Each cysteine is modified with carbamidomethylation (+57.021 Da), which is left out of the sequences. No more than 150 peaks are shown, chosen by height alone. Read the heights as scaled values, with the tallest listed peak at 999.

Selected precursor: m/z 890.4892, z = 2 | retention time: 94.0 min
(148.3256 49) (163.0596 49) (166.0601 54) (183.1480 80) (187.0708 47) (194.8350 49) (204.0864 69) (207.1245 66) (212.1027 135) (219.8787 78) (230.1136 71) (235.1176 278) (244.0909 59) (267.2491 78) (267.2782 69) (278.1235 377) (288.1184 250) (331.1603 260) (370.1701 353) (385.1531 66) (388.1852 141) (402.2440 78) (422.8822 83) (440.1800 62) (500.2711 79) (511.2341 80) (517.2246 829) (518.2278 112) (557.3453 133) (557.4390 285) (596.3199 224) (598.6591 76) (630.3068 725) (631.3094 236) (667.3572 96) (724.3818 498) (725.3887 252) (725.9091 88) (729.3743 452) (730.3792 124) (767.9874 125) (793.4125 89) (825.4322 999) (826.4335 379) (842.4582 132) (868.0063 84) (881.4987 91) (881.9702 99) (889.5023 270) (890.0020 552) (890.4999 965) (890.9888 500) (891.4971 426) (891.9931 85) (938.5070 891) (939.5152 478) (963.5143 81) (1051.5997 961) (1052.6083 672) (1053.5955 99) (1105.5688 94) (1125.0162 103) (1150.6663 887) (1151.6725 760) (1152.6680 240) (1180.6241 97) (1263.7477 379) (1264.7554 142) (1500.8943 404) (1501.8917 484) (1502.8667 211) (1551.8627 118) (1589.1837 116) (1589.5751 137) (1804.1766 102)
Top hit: [Carbamyl]-SVTGEIVLITGAGHGIGR, probability 0.99
Modifications: carbamylation on the N-terminus; Elemental formula: C76H130N24O25; Monoisotopic mass: 1778.9639 Da; Error: -0.0 ppm; Explained intensity: 61%; Backbone bonds with an ion: 12 of 17; Source protein: Estradiol 17-beta-dehydrogenase 11 (HSD17B11, Q8NBQ5); Taxon: Homo sapiens
Annotated peaks: 187.0708 int. GE | 212.1027 b2-H2O | 230.1136 b2 | 288.1184 int. TGE | 331.1603 b3 | 370.1701 b4-H2O | 388.1852 b4 | 402.2440 y4 | 517.2246 b5 | 518.2278 b5 13C | 596.3199 y6 | 630.3068 b6 | 631.3094 b6 13C | 667.3572 y7 | 724.3818 y8 | 725.3887 y8 13C | 729.3743 b7 | 730.3792 b7 13C | 825.4322 y9 | 826.4335 y9 13C | 842.4582 b8 | 881.9702 p-NH3^2 | 938.5070 y10 | 939.5152 y10 13C | 1051.5997 y11 | 1052.6083 y11 13C | 1150.6663 y12 | 1151.6725 y12 13C | 1152.6680 y12 13C2 | 1263.7477 y13 | 1264.7554 y13 13C

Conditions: Material from Homo sapiens was analysed. Conditions of this sample: strain: NB4; material: cells; medium: RPMI-1640; method: label-free nanoLC-MS/MS, Q Exactive, Top10 HCD. Proteolytic enzyme: trypsin. Precursors were fragmented using HCD.